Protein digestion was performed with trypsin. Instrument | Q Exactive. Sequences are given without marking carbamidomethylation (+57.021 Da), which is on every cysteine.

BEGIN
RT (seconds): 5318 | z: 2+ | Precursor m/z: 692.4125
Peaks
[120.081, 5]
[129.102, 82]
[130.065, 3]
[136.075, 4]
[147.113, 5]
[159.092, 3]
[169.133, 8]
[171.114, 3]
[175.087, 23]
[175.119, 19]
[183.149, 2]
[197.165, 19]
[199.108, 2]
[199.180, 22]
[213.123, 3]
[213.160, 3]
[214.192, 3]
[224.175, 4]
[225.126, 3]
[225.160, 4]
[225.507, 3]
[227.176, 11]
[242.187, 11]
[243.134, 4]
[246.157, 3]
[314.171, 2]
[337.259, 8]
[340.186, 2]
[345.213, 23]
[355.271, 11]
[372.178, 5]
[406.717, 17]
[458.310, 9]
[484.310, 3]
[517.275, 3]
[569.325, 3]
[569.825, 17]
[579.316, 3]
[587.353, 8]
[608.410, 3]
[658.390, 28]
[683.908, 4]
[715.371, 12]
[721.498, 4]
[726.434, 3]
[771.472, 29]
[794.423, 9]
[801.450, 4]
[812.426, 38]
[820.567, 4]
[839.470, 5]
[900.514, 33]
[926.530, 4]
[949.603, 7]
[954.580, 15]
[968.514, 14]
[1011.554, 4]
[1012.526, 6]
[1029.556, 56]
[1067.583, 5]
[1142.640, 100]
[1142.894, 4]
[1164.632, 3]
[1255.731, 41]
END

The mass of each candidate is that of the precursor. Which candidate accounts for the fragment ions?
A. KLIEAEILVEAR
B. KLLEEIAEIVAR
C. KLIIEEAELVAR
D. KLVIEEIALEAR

(B)
Matched b and y ions: 10 for A, 15 for B, 12 for C and 6 for D.

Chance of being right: 99%
Fragment assignments: 171.114 (internal VA), 175.119 (y1), 199.180 (internal LL-CO), 213.160 (internal IV), 214.192 (a2), 224.175 (b2-H2O), 225.126 (internal LE-H2O), 225.160 (b2-NH3), 227.176 (internal LL), 242.187 (b2), 243.134 (internal LE), 246.157 (y2), 314.171 (internal EIA), 337.259 (b3-H2O), 355.271 (b3), 372.178 (internal LEE), 458.310 (y4), 484.310 (b4), 587.353 (y5), 658.390 (y6), 683.908 (precursor-NH3^2+), 726.434 (b6), 771.472 (y7), 900.514 (y8), 926.530 (b8), 1011.554 (y9-H2O), 1012.526 (y9-NH3), 1029.556 (y9), 1142.640 (y10), 1255.731 (y11)